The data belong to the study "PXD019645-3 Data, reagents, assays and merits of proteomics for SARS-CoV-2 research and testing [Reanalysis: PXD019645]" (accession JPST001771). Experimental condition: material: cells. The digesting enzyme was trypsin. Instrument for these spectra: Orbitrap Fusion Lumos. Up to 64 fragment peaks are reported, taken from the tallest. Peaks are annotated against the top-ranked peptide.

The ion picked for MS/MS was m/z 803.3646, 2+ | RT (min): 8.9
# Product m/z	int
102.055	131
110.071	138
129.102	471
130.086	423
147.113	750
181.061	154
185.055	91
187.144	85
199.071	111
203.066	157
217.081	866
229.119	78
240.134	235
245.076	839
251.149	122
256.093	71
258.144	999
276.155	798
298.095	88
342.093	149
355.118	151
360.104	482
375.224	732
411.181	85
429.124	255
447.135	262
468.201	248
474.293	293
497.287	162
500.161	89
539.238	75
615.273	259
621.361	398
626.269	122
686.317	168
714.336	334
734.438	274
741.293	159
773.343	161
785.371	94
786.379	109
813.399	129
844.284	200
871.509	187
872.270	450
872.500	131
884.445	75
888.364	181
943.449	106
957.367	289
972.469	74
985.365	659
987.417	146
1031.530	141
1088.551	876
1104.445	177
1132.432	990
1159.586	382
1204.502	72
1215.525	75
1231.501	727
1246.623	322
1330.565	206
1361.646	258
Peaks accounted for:
y1 +K 147.113
y2 +E 276.155
y3 +V 375.224
y4 +V 474.293
y5 +F 621.361
y6 +L 734.438
y7 +H 871.509
y8 +C[+57.0215] 1031.530
y9 +G 1088.551
y10 +A 1159.586
y11 +S 1246.623
y12 +D 1361.646
b2 +DE 245.076
b3 +D 360.104
b4 +S 447.135
b8 872.270
b9 +L 985.365
b10 +F 1132.432
b11 +V 1231.501
b12 +V 1330.565
y1-18 129.102
y1-17 130.086
y2-18 258.144
b3-18 342.093
b4-18 429.124
b5-18 500.161
a2 217.081
a8 844.284
a9 957.367
a10 1104.445
int(DS-18) 185.055
int(DS) 203.066
int(VE) 229.119
int(HL) 251.149
int(C[+57.0215]H) 298.095
int(GC[+57.0215]H) 355.118
int(C[+57.0215]HL) 411.181
int(GC[+57.0215]HL) 468.201
int(HLFV) 497.287
immonium E 102.055
immonium H 110.071
Ranked matches:
1. DEDSAGC[+57.0215]HLFVVEK, 99%
Modifications: carbamidomethylation on C7
Mass error: +0.4 ppm
Intensity explained: 83%
Bonds covered: 12 of 13
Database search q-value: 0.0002